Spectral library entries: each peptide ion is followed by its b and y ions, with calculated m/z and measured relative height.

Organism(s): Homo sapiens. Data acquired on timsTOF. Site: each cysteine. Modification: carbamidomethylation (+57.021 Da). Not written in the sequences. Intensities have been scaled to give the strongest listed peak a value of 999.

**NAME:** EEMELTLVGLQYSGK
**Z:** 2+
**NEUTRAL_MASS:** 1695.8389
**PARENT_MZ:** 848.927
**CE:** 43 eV
|| m/e || I(rel) || annotation ||
|| 752.394 || 999 || y7 ||
|| 454.230 || 909 || y4 ||
|| 851.462 || 719 || y8 ||
|| 1307.721 || 629 || y12 ||
|| 291.166 || 573 || y3 ||
|| 582.288 || 561 || y5 ||
|| 259.092 || 460 || b2 ||
|| 1438.761 || 438 || y13 ||
|| 964.546 || 427 || y9 ||
|| 519.176 || 404 || b4 ||
|| 1065.594 || 404 || y10 ||

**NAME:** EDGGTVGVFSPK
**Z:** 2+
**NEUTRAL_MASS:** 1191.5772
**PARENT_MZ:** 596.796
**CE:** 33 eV
|| m/e || I(rel) || annotation ||
|| 302.098 || 999 || b3 ||
|| 891.493 || 934 || y9 ||
|| 478.266 || 869 || y4 ||
|| 634.356 || 858 || y6 ||
|| 616.257 || 630 || b7 ||
|| 834.472 || 597 || y8 ||
|| 577.334 || 434 || y5 ||
|| 948.515 || 434 || y10 ||
|| 1063.542 || 261 || y11 ||
|| 733.424 || 217 || y7 ||

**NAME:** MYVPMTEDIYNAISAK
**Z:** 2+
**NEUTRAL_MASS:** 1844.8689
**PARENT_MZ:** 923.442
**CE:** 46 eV
|| m/e || I(rel) || annotation ||
|| 305.182 || 999 || y3 ||
|| 218.150 || 801 || y2 ||
|| 295.111 || 745 || b2 ||
|| 491.232 || 738 || b4 ||
|| 766.409 || 714 || y7 ||
|| 603.346 || 555 || y6 ||
|| 1123.563 || 420 || y10 ||
|| 1224.611 || 420 || y11 ||
|| 394.180 || 380 || b3 ||
|| 489.303 || 349 || y5 ||
|| 994.520 || 246 || y9 ||
|| 1080.474 || 103 || b9 ||
|| 1452.704 || 71 || y13 ||

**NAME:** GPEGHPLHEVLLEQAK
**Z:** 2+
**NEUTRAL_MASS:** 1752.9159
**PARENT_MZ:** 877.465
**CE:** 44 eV
|| m/e || I(rel) || annotation ||
|| 825.400 || 999 || b8 ||
|| 478.204 || 889 || b5 ||
|| 346.208 || 527 || y3 ||
|| 701.419 || 502 || y6 ||
|| 688.341 || 457 || b7 ||
|| 929.530 || 326 || y8 ||
|| 475.251 || 321 || y4 ||
|| 588.335 || 316 || y5 ||
|| 1279.679 || 281 || b12 ||
|| 800.488 || 246 || y7 ||
|| 341.146 || 221 || b4 ||
|| 1066.589 || 135 || y9 ||
|| 1276.726 || 125 || y11 ||
|| 954.443 || 100 || b9 ||
|| 575.257 || 50 || b6 ||
|| 1053.511 || 50 || b10 ||
|| 1179.673 || 45 || y10 ||

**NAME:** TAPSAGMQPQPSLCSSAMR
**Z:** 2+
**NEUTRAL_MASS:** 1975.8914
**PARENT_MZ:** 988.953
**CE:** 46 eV
|| m/e || I(rel) || annotation ||
|| 744.334 || 999 || b8 ||
|| 1008.460 || 816 || y9 ||
|| 911.407 || 754 || y8 ||
|| 616.276 || 724 || b7 ||
|| 428.214 || 693 || b5 ||
|| 1233.571 || 500 || y11 ||

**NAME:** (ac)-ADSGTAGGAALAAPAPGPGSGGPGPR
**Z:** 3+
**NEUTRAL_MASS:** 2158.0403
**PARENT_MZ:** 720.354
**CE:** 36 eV
|| m/e || I(rel) || annotation ||
|| 985.458 || 999 || b12 ||
|| 1103.559 || 872 || y13 ||
|| 1006.506 || 861 || y12 ||
|| 935.469 || 819 || y11 ||
|| 801.337 || 755 || b10 ||
|| 468.238 || 744 || y11^2+ ||
|| 838.417 || 691 || y10 ||
|| 1245.633 || 680 || y15 ||
|| 587.802 || 670 || y14^2+ ||
|| 503.757 || 659 || y12^2+ ||
|| 474.183 || 648 || b5 ||
|| 684.342 || 617 || y8 ||
|| 659.263 || 510 || b8 ||
|| 1153.548 || 500 || b14 ||
|| 1174.596 || 478 || y14 ||
|| 730.300 || 404 || b9 ||
|| 627.321 || 234 || y7 ||

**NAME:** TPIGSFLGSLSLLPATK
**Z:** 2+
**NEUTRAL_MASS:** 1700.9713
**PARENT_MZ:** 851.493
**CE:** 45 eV
|| m/e || I(rel) || annotation ||
|| 416.250 || 999 || y4 ||
|| 716.398 || 314 || b7 ||
|| 986.588 || 309 || y10 ||
|| 529.334 || 307 || y5 ||
|| 729.451 || 258 || y7 ||
|| 603.314 || 243 || b6 ||
|| 369.213 || 237 || b4 ||
|| 456.245 || 152 || b5 ||
|| 1099.672 || 136 || y11 ||
|| 312.192 || 135 || b3 ||
|| 929.567 || 127 || y9 ||
|| 319.198 || 121 || y3 ||
|| 860.451 || 106 || b9 ||
|| 1286.735 || 99 || b13 ||
|| 773.419 || 94 || b8 ||
|| 1060.567 || 85 || b11 ||
|| 1173.651 || 83 || b12 ||
|| 199.108 || 68 || b2 ||
|| 642.419 || 55 || y6 ||
|| 1390.794 || 55 || y14 ||
|| 248.160 || 49 || y2 ||
|| 1246.741 || 38 || y12 ||
|| 973.535 || 35 || b10 ||
|| 1333.773 || 35 || y13 ||
|| 842.535 || 29 || y8 ||
|| 1503.878 || 29 || y15 ||

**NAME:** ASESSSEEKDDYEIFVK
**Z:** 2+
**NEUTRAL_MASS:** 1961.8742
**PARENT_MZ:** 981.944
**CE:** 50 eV
|| m/e || I(rel) || annotation ||
|| 375.151 || 999 || b4 ||
|| 393.250 || 967 || y3 ||
|| 462.183 || 725 || b5 ||
|| 807.300 || 709 || b8 ||
|| 678.258 || 660 || b7 ||
|| 913.467 || 612 || y7 ||